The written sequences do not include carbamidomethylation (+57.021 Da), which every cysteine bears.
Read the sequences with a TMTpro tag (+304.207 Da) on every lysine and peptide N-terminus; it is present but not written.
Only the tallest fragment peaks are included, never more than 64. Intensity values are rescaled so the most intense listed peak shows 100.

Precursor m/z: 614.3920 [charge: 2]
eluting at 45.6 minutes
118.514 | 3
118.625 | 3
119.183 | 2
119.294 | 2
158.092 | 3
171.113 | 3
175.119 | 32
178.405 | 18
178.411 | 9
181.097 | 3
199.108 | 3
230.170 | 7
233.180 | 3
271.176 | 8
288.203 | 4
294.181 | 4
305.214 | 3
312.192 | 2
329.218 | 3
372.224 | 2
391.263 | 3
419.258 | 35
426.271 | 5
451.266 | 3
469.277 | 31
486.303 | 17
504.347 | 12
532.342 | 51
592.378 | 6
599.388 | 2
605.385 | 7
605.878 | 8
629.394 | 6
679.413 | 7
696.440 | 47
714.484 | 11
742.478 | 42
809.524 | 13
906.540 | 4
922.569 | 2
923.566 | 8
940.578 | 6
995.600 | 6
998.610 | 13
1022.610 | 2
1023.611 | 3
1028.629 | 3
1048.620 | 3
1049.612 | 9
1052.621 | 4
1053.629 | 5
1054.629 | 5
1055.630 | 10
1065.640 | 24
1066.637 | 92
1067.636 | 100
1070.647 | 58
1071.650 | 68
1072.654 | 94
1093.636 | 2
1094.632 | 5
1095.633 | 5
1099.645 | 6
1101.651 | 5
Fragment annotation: 175.119 -> y1, 288.203 -> y2, 486.303 -> y4, 599.388 -> y5, 696.440 -> y6, 809.524 -> y7, 419.258 -> b1, 532.342 -> b2, 629.394 -> b3, 742.478 -> b4, 940.578 -> b6, 158.092 -> y1-NH3, 271.176 -> y2-NH3, 372.224 -> y3-NH3, 469.277 -> y4-NH3, 679.413 -> y6-NH3, 922.569 -> b6-H2O, 391.263 -> a1, 504.347 -> a2, 714.484 -> a4, 605.385 -> precursor-H2O 2+, 605.878 -> precursor-NH3 2+, 294.181 -> int. IPT-H2O, 312.192 -> int. IPT, 305.214 -> cleaved tag
Peptide: NIPIPTLR (confident, 99%)
Elemental formula: C50[13C]7H99N13[15N]2O14 | Error: +1.9 ppm | Matched intensity: 37% | Bond coverage: 6 of 7 | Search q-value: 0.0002 | From protein: Tropomodulin-2 (TMOD2, Q9NZR1) | Residues: 209-216 | Species: Homo sapiens | Observed mass: 1226.769 Da | Residues whose order the peaks leave open: P5-T6

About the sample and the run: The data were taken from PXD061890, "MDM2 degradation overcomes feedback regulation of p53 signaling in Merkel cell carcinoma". Sample origin: Homo sapiens. Cells lysed in 8 M urea/EPPS, reduced (TCEP), alkylated (iodoacetamide), methanol-chloroform precipitated, trypsin digested, TMT labelled and fractionated; analysed on Orbitrap Fusion Lumos. Protein cleavage by trypsin. Instrument: Orbitrap Fusion Lumos; fragmentation: HCD.